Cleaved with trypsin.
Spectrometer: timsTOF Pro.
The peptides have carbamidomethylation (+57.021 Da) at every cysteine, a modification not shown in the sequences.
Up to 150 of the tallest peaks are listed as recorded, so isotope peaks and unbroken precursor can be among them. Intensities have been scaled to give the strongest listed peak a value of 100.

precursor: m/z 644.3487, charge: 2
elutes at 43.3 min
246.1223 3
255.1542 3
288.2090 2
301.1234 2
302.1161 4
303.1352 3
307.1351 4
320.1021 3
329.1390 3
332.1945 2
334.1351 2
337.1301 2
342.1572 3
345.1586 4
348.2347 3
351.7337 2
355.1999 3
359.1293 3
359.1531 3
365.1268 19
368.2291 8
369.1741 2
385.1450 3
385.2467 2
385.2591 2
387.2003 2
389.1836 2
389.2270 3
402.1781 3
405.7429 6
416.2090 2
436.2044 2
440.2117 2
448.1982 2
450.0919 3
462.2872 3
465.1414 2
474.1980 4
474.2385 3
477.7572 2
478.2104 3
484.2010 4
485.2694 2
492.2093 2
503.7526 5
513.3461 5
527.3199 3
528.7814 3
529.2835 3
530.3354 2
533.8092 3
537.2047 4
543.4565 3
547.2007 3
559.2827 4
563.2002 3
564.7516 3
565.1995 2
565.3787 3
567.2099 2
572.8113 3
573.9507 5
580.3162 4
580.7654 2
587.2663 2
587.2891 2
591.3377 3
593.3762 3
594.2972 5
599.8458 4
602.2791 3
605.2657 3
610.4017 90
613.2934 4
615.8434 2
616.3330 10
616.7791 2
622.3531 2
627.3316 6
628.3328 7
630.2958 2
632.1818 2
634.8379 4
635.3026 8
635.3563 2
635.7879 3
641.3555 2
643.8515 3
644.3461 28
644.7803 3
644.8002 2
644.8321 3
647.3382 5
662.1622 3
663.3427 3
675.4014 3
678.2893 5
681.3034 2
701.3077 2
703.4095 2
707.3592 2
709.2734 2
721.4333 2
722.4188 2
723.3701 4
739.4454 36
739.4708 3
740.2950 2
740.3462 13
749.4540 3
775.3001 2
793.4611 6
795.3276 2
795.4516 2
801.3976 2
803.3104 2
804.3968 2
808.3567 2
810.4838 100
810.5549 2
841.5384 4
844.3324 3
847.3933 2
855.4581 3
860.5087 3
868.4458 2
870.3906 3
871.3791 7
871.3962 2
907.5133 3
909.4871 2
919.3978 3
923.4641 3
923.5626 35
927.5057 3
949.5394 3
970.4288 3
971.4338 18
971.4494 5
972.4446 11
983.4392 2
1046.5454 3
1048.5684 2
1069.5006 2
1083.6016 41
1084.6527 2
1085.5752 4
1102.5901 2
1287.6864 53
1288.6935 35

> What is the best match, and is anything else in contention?
GFCIAEPKPLR
Reliability: 99%
Alternatives: none

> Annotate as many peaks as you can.
385.2591	y3
513.3461	y4
610.4017	y5
739.4454	y6
810.4838	y7
405.7429	y7++
923.5626	y8
462.2872	y8++
1083.6016	y9
615.8434	y10++
365.1268	b3
478.2104	b4
678.2893	b6
368.2291	y3-NH3
593.3762	y5-NH3
721.4333	y6-H2O
722.4188	y6-NH3
793.4611	y7-NH3
337.1301	a3
644.3461	parent++
1287.6864	parent
345.1586	int. CIA
474.1980	int. CIAE
1288.6935	parent isotope

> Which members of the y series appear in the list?
y3, y4, y5, y6, y7, y8, y9 and y10.

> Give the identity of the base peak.
m/z 810.4838, ion y7, the last 7 residues (AEPKPLR), charge 1+.

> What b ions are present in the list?
b3, b4 and b6.